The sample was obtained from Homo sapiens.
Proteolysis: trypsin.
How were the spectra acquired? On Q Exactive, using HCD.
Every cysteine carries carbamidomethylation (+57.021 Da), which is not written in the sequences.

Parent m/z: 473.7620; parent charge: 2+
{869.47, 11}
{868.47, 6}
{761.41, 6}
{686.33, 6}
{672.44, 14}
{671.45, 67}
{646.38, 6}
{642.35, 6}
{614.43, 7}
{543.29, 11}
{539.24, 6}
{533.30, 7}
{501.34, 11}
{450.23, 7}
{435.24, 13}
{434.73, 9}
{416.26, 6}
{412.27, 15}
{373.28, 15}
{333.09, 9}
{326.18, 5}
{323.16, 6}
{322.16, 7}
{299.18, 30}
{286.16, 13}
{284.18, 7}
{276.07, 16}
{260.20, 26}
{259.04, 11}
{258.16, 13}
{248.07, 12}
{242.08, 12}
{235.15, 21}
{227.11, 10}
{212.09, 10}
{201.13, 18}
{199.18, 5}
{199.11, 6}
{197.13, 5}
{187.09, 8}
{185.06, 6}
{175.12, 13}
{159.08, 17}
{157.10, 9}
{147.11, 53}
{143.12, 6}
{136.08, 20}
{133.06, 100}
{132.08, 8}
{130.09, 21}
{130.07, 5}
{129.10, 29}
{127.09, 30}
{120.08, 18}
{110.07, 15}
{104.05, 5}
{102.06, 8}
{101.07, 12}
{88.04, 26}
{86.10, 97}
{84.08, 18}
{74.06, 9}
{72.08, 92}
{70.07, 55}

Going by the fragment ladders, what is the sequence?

Precursor m/z 473.7620, charge 2+, neutral mass 945.509 Da.

The y series goes from the C-terminus, and its starting value is water plus a proton (19.018):
y1 147.11: +128.09 = K
y2 260.20: +113.09 = L/I
y3 373.28: +113.08 = L/I
y4 501.34: +128.06 = Q
y5 614.43: +113.09 = L/I
y6 671.45: +57.02 = G
From the last y ion up to MH+: 275.07 = a gap that may be C(+57.02) + D (this step gives no order)

b fragments, read from the N-terminus, starting with one proton (1.007):
b2 276.07: +275.06 = a gap that may be C(+57.02) + D (this step gives no order)
b3 333.09: +57.02 = G

Putting the steps together: [gap 275.06]GLQLLK. This is not a full sequence. Each L may be isoleucine.

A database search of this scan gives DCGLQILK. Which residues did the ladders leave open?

DC[+57.0215] accounts for the 275.06 gap (calc. 275.058).
Its calculated mass is 945.495 Da, and the precursor gives 945.509.

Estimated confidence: 0.99
Matched peaks: 147.11 = y1 +K, 260.20 = y2 +L, 373.28 = y3 +I, 501.34 = y4 +Q, 614.43 = y5 +L, 671.45 = y6 +G, 276.07 = b2 +DC, 333.09 = b3 +G, 129.10 = y1-H2O, 130.09 = y1-NH3, 88.04 = a1, 248.07 = a2, 299.18 = internal-GLQ, 84.08 = imm(K-NH3), 86.10 = imm(L/I), 101.07 = imm(Q)